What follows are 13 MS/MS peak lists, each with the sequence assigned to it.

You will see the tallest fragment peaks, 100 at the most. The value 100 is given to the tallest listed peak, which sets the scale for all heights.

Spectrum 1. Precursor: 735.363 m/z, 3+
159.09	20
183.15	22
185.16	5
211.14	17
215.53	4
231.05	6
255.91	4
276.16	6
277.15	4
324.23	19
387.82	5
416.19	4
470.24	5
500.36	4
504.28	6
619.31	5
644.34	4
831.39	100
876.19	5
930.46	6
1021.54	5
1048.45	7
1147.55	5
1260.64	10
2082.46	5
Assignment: YLVLQIDENWVPDDVETR [0.90]
PTMs: none; Chemical formula: C99H150N24O33; Theoretical neutral mass: 2203.0797 Da; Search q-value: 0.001; Residues whose order the peaks leave open: Y1-L2, V3-W10, P12-D13, V15-E16, T17-R18
Labelled peaks: 159.09 imm W, 276.16 y2, 277.15 b2, 416.19 y7++, 504.28 y4, 619.31 y5, 831.39 y7, 930.46 y8

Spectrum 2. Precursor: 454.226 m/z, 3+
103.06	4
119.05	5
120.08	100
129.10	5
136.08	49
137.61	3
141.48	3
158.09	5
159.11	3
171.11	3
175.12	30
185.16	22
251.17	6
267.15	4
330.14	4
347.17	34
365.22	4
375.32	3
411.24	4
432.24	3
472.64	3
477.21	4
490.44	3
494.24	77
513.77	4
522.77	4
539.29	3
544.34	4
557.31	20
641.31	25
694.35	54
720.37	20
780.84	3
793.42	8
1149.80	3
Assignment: KAQTAGYFFGDR [0.90]
PTMs: none; Chemical formula: C62H89N17O18; Theoretical neutral mass: 1359.6571 Da; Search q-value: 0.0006; Residues whose order the peaks leave open: K1-G6, G10-D11
Labelled peaks: 120.08 imm F, 136.08 imm Y, 158.09 y1-NH3, 175.12 y1, 330.14 y3-NH3, 347.17 y3, 411.24 b4-H2O, 477.21 y4-NH3, 494.24 y4, 539.29 b6-H2O, 557.31 b6, 641.31 y5, 720.37 b7

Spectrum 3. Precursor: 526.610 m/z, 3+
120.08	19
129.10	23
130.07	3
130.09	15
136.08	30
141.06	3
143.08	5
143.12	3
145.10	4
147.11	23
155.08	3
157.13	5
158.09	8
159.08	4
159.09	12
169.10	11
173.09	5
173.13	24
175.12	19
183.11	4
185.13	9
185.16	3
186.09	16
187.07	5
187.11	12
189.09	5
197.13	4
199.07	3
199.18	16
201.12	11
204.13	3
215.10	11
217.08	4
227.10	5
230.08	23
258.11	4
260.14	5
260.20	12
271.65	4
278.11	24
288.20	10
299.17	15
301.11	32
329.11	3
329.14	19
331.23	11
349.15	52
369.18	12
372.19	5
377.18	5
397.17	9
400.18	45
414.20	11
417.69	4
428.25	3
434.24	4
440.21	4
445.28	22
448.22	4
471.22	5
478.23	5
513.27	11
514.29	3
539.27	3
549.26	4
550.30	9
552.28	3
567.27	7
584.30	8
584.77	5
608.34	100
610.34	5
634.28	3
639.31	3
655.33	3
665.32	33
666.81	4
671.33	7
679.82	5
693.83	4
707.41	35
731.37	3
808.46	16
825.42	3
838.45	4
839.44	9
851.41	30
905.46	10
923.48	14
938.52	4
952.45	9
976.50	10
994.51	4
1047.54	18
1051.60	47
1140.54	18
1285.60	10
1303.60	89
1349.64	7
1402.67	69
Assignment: VDNAIAADTVYNAIK [0.99]
PTMs: none; Chemical formula: C69H112N18O24; Theoretical neutral mass: 1576.8097 Da; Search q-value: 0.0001; Residues whose order the peaks leave open: V1-D2
Labelled peaks: 129.10 y1-H2O, 130.09 y1-NH3, 136.08 imm Y, 147.11 y1, 187.11 a2, 215.10 b2, 258.11 int AAD, 260.20 y2, 299.17 int NAI, 301.11 int DNA, 329.14 b3, 331.23 y3, 349.15 int YNA, 372.19 a4, 377.18 int VYN, 400.18 b4, 414.20 int DNAI, 428.25 y4-NH3, 445.28 y4, 448.22 int VYNA, 478.23 int TVYN, 513.27 b5, 567.27 b6-NH3, 584.30 b6, 608.34 y5, 655.33 b7, 707.41 y6, 731.37 y14-NH3++, 808.46 y7, 905.46 y8-H2O, 923.48 y8, 976.50 y9-H2O, 994.51 y9, 1047.54 y10-H2O

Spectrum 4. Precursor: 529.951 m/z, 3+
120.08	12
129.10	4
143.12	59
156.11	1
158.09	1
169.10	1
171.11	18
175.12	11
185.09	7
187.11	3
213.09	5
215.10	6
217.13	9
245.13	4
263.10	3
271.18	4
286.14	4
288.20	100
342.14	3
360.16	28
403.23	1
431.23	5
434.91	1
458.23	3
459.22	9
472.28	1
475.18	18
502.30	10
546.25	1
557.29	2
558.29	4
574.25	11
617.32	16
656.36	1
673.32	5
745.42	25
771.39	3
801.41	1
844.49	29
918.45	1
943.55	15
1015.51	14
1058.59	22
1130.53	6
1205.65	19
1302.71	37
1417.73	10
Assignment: AVDPFDVVKDVDIR [0.99]
PTMs: none; Chemical formula: C71H114N18O23; Theoretical neutral mass: 1586.8304 Da; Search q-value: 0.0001; Residues whose order the peaks leave open: A1-V2
Labelled peaks: 120.08 imm F, 143.12 a2, 158.09 y1-NH3, 171.11 b2, 175.12 y1, 185.09 int DP-CO, 187.11 int VD-CO, 213.09 int DP, 215.10 int VD, 217.13 int PF-CO, 245.13 int PF, 263.10 int FD, 271.18 y2-NH3, 286.14 b3, 288.20 y2, 360.16 int DPF, 403.23 y3, 434.91 y11+++, 458.23 int KDVD, 459.22 int VDPF, 472.28 y8++, 475.18 int DPFD, 502.30 y4, 558.29 int PFDVV, 617.32 y5, 745.42 y6, 844.49 y7, 943.55 y8, 1058.59 y9, 1205.65 y10, 1302.71 y11, 1417.73 y12

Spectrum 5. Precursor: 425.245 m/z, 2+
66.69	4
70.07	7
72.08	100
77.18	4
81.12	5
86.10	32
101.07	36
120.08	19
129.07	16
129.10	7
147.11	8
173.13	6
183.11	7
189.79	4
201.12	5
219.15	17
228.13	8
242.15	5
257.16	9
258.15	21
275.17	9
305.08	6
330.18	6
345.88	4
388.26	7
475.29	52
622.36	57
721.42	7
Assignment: GAVFSIQK [0.99]
PTMs: none; Chemical formula: C39H64N10O11; Theoretical neutral mass: 848.4756 Da; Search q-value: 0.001; Residues whose order the peaks leave open: G1-A2
Labelled peaks: 72.08 imm V, 86.10 imm L/I, 101.07 a2, 120.08 imm F, 129.07 b2, 129.10 y1-H2O, 147.11 y1, 173.13 int SI-CO, 183.11 int SI-H2O, 201.12 int SI, 228.13 b3, 242.15 int IQ, 257.16 y2-H2O, 258.15 y2-NH3, 275.17 y2, 388.26 y3, 475.29 y4, 622.36 y5, 721.42 y6

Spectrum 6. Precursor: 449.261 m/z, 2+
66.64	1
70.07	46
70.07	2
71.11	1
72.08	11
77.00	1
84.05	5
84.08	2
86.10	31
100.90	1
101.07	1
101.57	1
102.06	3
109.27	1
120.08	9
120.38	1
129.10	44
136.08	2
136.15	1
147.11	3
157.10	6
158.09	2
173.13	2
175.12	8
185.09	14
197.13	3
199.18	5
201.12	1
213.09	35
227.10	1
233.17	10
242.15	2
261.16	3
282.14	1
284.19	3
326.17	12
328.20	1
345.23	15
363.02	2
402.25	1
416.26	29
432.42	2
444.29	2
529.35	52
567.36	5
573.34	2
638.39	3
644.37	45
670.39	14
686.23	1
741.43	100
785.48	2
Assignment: GVPDLAGLR [0.99]
PTMs: none; Chemical formula: C39H68N12O12; Theoretical neutral mass: 896.5080 Da; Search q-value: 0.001; Residues whose order the peaks leave open: G1-V2, G7-L8
Labelled peaks: 70.07 imm P, 72.08 imm V, 86.10 imm L/I, 129.10 a2, 157.10 b2, 158.09 y1-NH3, 175.12 y1, 185.09 int PD-CO, 197.13 int VP, 213.09 int PD, 242.15 int LAG, 326.17 int PDL, 328.20 y3-NH3, 345.23 y3, 416.26 y4, 529.35 y5, 644.37 y6, 741.43 y7

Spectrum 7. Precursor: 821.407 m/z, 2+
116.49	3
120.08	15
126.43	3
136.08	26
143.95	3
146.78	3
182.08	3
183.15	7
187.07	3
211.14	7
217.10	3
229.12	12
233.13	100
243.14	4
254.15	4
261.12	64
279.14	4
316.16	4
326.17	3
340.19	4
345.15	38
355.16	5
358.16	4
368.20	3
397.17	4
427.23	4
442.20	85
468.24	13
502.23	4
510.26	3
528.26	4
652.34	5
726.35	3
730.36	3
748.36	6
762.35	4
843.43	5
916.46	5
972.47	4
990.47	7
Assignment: FSVEGLDLEPLPYY [0.90]
PTMs: none; Chemical formula: C79H112N14O24; Theoretical neutral mass: 1640.7974 Da; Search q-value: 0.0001; Residues whose order the peaks leave open: F1-D7, L8-E9, P10-L11
Labelled peaks: 120.08 imm F, 136.08 imm Y, 182.08 y1, 183.15 int PL-CO, 187.07 int EG, 211.14 int PL, 217.10 b2-H2O, 229.12 int VE, 233.13 int PY-CO, 243.14 int LE, 261.12 int PY, 316.16 b3-H2O, 340.19 int LEP, 345.15 y2, 358.16 int DLE, 442.20 y3, 502.23 b5-H2O, 652.34 y5, 748.36 b7, 843.43 b8-H2O, 972.47 b9-H2O, 990.47 b9

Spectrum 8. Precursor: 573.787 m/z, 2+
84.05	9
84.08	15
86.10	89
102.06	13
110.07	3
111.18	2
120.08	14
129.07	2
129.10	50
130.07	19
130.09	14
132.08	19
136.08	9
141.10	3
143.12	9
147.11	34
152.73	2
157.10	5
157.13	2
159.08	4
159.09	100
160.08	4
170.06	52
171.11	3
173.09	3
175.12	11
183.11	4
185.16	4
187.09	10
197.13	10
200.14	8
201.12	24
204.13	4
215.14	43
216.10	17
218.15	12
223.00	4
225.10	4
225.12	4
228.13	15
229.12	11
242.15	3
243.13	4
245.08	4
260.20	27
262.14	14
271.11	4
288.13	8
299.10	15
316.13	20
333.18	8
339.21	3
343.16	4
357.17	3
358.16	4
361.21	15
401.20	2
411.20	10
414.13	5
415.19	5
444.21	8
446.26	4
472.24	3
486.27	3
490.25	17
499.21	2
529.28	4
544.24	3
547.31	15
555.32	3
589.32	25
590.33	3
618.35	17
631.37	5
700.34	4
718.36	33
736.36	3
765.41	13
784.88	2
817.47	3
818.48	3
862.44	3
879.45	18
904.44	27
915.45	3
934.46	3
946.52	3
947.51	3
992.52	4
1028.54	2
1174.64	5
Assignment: ELWEVEVDK [0.99]
PTMs: none; Chemical formula: C52H79N11O18; Theoretical neutral mass: 1145.5605 Da; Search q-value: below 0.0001; Residues whose order the peaks leave open: E1-L2
Labelled peaks: 84.05 imm E-H2O, 84.08 imm K-NH3, 86.10 imm L/I, 102.06 a1, 129.10 y1-H2O, 130.09 y1-NH3, 147.11 y1, 159.09 imm W, 201.12 int EV-CO, 215.14 a2, 225.12 b2-H2O, 229.12 int EV, 243.13 b2, 262.14 y2, 288.13 int WE-CO, 316.13 int WE, 358.16 int EVE, 361.21 y3, 411.20 b3-H2O, 444.21 y7-NH3++, 472.24 y4-H2O, 490.25 y4, 544.24 int WEVE, 589.32 y5, 700.34 y6-H2O, 718.36 y6, 904.44 y7

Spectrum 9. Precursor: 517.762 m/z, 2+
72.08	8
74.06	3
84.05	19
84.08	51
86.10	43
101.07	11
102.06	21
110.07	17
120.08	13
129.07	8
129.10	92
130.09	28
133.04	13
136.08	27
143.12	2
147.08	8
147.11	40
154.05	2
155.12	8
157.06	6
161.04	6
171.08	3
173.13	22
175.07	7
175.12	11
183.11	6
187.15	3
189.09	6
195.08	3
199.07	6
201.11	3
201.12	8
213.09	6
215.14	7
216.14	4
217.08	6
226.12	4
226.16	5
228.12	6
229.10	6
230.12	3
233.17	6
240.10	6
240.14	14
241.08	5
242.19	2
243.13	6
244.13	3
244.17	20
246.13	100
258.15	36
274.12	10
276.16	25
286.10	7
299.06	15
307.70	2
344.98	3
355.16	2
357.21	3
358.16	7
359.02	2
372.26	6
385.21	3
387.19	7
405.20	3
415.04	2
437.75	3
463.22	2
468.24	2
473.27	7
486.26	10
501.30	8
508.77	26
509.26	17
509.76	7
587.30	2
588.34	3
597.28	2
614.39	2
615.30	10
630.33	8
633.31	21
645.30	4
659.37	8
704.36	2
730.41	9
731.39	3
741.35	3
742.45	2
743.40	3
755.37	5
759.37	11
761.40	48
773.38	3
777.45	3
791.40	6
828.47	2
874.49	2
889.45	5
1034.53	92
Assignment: C[+57.0215]IKDLEEK [0.99]
PTMs: carbamidomethylation on C1; Chemical formula: C43H75N11O16S; Theoretical neutral mass: 1033.5114 Da; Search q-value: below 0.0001; Residues whose order the peaks leave open: D4-L5
Labelled peaks: 84.05 imm E-H2O, 84.08 imm K-NH3, 86.10 imm L/I, 102.06 imm E, 129.10 y1-H2O, 130.09 y1-NH3, 133.04 a1, 147.11 y1, 246.13 a2, 258.15 y2-H2O, 274.12 b2, 276.16 y2, 357.21 int IKD, 358.16 int DLE, 387.19 y3-H2O, 405.20 y3, 437.75 y7++, 486.26 int KDLE, 615.30 y5-H2O, 630.33 b5, 633.31 y5, 741.35 b6-H2O, 743.40 y6-H2O, 759.37 b6, 761.40 y6, 874.49 y7, 1034.53 precursor

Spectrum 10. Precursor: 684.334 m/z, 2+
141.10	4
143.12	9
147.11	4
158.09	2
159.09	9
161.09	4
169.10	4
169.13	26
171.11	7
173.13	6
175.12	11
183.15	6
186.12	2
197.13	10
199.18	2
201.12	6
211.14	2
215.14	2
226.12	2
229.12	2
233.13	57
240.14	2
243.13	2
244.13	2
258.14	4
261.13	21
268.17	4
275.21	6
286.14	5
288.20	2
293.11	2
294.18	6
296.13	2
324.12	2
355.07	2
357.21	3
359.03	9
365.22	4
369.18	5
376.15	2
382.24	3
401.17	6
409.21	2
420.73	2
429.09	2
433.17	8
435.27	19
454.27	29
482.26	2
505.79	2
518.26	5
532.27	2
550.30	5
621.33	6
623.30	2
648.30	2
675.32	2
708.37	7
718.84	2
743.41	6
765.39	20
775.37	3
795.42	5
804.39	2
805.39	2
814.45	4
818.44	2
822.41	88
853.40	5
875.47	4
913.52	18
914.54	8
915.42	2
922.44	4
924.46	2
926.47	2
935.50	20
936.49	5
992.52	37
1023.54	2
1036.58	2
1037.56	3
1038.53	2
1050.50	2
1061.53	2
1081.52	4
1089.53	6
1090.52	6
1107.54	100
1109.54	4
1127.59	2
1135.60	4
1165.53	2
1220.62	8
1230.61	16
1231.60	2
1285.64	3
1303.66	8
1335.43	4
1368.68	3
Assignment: M[+15.9949]LDAEFDRLNK [0.85] / other [0.15]
PTMs: oxidation on M1; Chemical formula: C58H94N16O20S; Theoretical neutral mass: 1366.6551 Da; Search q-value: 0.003; Residues whose order the peaks leave open: M1-L2, A4-N10
Labelled peaks: 147.11 y1, 197.13 b2-CH4SO, 233.13 a2, 244.13 y2-NH3, 261.13 b2, 357.21 y3-NH3, 376.15 b3, 992.52 y8, 1089.53 y9-H2O, 1090.52 y9-NH3, 1107.54 y9

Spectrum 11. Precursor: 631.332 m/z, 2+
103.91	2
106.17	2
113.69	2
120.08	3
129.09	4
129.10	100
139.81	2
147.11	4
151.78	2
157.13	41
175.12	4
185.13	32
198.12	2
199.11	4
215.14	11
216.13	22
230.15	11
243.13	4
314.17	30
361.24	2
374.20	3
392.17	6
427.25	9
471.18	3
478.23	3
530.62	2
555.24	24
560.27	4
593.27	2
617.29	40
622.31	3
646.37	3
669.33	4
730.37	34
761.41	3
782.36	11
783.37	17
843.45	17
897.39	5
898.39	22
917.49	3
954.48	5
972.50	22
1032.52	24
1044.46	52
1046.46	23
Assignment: TKDGVDGDLTLK [0.90]
PTMs: none; Chemical formula: C53H92N14O21; Theoretical neutral mass: 1260.6561 Da; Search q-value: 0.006; Residues whose order the peaks leave open: T1-K2, G4-V5, G7-L9, T10-L11
Labelled peaks: 129.10 y1-H2O, 147.11 y1, 230.15 b2, 361.24 y3, 646.37 y6, 761.41 y7, 843.45 y8-NH3, 917.49 y9, 1032.52 y10

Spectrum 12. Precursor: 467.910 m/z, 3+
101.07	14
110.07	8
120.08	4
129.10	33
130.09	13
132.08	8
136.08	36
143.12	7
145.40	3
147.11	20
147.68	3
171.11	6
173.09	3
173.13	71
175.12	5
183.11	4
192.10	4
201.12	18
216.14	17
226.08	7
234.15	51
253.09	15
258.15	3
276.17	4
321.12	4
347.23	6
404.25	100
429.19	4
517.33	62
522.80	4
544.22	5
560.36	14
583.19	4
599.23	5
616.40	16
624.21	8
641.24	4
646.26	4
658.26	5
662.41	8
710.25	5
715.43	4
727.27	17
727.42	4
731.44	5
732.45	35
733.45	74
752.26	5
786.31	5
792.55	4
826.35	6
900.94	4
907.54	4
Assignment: NQDHYQVLGLSK [0.99]
PTMs: none; Chemical formula: C61H96N18O20; Theoretical neutral mass: 1400.7048 Da; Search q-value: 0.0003; Residues whose order the peaks leave open: N1-D3
Labelled peaks: 101.07 imm Q, 110.07 imm H, 129.10 y1-H2O, 130.09 y1-NH3, 136.08 imm Y, 143.12 int LG-CO, 147.11 y1, 171.11 int LG, 173.13 int LS-CO, 183.11 int LS-H2O, 201.12 int LS, 216.14 y2-H2O, 226.08 b2-NH3, 234.15 y2, 253.09 int DH, 258.15 int GLS, 321.12 b5-NH3++, 347.23 y3, 404.25 y4, 429.19 int HYQ, 517.33 y5, 522.80 y9++, 616.40 y6, 641.24 b5-NH3, 658.26 b5, 786.31 b6, 907.54 y8

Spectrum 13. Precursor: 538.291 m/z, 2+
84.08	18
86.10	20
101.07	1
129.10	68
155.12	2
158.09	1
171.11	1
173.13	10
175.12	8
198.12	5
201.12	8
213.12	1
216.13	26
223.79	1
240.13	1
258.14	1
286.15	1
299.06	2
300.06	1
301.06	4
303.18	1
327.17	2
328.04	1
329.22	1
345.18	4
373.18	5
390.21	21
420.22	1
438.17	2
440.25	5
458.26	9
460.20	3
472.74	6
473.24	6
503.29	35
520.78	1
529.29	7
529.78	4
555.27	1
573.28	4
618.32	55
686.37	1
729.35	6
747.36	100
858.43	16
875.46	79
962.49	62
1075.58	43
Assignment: LSKEDISQR [0.99]
PTMs: none; Chemical formula: C44H78N14O17; Theoretical neutral mass: 1074.5669 Da; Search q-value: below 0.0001; Residues whose order the peaks leave open: none
Labelled peaks: 84.08 imm K-NH3, 86.10 imm L/I, 101.07 imm Q, 158.09 y1-NH3, 173.13 a2, 175.12 y1, 198.12 int SK-H2O, 201.12 b2, 216.13 int SK, 240.13 int KE-H2O, 258.14 int KE, 286.15 y2-NH3, 303.18 y2, 327.17 int SKE-H2O, 329.22 b3, 345.18 int SKE, 390.21 y3, 440.25 b4-H2O, 458.26 b4, 460.20 int SKED, 472.74 y8-H2O++, 473.24 y8-NH3++, 503.29 y4, 529.29 precursor-H2O++, 573.28 b5, 618.32 y5, 686.37 b6, 729.35 y6-H2O, 747.36 y6, 858.43 y7-NH3, 875.46 y7, 962.49 y8, 1075.58 precursor

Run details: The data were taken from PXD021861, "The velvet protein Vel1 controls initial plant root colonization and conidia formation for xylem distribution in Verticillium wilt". Taxonomy: Verticillium dahliae JR2. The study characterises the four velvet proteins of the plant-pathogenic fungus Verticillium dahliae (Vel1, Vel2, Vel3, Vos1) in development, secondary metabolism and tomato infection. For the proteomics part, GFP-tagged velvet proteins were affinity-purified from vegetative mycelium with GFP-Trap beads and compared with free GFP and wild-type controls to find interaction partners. Proteins were subjected to digestion with trypsin. Note that the instrument was Q Exactive HF. The software merged each recognised isotope cluster into one peak at charge 1.